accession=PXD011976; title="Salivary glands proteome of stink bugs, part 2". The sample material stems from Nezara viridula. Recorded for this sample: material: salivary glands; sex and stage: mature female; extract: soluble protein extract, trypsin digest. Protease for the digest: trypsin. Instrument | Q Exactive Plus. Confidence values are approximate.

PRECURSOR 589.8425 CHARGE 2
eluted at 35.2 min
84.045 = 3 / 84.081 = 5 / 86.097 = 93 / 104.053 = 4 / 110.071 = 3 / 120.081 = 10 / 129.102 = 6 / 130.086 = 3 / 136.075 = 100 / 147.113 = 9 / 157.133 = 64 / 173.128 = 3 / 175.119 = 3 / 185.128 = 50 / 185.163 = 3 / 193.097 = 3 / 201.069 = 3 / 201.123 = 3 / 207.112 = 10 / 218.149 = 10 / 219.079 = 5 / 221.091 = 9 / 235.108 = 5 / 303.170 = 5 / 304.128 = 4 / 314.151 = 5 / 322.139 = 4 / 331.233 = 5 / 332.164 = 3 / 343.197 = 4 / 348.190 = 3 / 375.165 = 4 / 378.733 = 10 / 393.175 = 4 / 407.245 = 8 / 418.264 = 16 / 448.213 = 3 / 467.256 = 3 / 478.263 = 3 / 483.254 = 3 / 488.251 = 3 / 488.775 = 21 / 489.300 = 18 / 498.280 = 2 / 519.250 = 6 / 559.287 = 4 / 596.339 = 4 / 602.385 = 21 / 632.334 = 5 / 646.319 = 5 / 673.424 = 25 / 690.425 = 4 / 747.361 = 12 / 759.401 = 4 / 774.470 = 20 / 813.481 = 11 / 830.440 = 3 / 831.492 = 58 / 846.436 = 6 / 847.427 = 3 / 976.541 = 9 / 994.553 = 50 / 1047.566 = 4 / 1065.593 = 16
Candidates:
1. LAYGTALASIAK	99%
Mods: none
Elemental formula: C54H91N13O16
Calculated mass: 1177.6707 Da
Mass error: -0.2 ppm
Intensity explained: 85%
Cleavages seen: 11 of 11
Protein: transketolase (NEZAVI_LOCUS4462, A0A9P0EC84)
Position in protein: 319-330
Observed mass: 1177.670 Da
Order not shown by the fragments: none
Fragment matches: immonium K-NH3 at 84.081, immonium L/I at 86.097, y1-H2O at 129.102, y1-NH3 at 130.086, immonium Y at 136.075, y1 at 147.113, a2 at 157.133, b2 at 185.128, int YG-CO at 193.097, y2-NH3 at 201.123, int AY-CO at 207.112, y2 at 218.149, int YG at 221.091, int AY at 235.108, int YGT-H2O at 304.128, int YGT at 322.139, y3 at 331.233, int GTAL at 343.197, b3 at 348.190, y8-H2O^2 at 378.733, int AYGT at 393.175, y9-H2O^2 at 407.245, y4 at 418.264, b5-H2O at 488.251, y10-H2O^2 at 488.775, y5 at 489.300, b6-H2O at 559.287, y6 at 602.385, y7 at 673.424, y8 at 774.470, y9-H2O at 813.481, b9-H2O at 830.440, y9 at 831.492, y10-H2O at 976.541, y10 at 994.553, y11 at 1065.593